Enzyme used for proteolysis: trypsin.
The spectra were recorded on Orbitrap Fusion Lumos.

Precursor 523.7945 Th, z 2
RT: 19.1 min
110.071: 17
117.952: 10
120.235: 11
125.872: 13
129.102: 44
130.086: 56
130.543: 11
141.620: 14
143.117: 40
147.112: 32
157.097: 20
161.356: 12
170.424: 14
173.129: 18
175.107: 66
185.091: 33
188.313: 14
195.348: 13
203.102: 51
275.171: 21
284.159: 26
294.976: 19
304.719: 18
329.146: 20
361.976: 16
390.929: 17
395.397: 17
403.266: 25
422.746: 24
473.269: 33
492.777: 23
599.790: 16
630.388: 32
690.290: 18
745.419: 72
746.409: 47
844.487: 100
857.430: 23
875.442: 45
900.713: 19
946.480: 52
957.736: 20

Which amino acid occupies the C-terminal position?
Lysine [K].

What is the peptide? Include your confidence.
TTVDNIKQK
Probability: 0.99

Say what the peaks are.
mz,ion
844.487,y7
745.419,y6
175.107,a2
130.086,y1-NH3
203.102,b2
129.102,y1-H2O
185.091,b2-H2O
473.269,y8^2
147.112,y1
630.388,y5
284.159,b3-H2O
403.266,y3
422.746,y7^2
275.171,y2
329.146,int VDN

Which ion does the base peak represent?
That peak, m/z 844.487, is y7: the last 7 residues (VDNIKQK), charge 1+.